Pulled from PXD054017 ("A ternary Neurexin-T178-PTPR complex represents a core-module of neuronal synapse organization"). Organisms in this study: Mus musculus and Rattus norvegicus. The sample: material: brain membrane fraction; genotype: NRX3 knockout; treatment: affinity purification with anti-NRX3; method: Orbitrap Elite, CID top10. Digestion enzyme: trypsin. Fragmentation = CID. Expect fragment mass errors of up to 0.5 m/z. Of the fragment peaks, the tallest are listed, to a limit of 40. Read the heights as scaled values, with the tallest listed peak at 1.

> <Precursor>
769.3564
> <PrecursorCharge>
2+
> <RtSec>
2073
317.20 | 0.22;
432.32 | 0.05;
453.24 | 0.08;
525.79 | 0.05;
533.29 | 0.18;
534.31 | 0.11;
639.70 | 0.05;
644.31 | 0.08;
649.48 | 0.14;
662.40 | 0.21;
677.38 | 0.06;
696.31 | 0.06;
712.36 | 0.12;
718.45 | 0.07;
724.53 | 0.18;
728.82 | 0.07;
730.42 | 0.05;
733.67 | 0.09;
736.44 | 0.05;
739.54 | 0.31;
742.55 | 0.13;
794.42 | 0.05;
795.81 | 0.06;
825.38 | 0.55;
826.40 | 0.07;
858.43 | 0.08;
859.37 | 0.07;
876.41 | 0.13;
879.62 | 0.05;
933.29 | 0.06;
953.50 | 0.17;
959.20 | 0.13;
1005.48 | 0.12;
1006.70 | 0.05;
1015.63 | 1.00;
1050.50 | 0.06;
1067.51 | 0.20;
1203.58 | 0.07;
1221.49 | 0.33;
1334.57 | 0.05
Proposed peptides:
#1 [Gln->pyro-Glu]-QETENKYETDLGK: very high, 99%
Chemical formula: C65H100N16O27
Share of listed intensity explained: 50%
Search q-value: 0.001
Protein: SH3 and multiple ankyrin repeat domains protein 2 (Shank2, Q80Z38)
Protein's organism: Mus musculus
Observed mass: 1536.698 Da
Residues whose order the peaks leave open: Q1-E2, T3-E4, G12-K13
Assignments: 317.20 y3, 432.32 y4, 533.29 y5, 662.40 y6, 825.38 y7, 953.50 y8, 1067.51 y9, 649.48 y11++, 876.41 b7, 1005.48 b8, 1221.49 b10, 1334.57 b11, 644.31 y6-H2O, 1050.50 y9-NH3, 453.24 b4-H2O, 696.31 b6-NH3, 858.43 b7-H2O, 1203.58 b10-H2O, 826.40 y7 M+1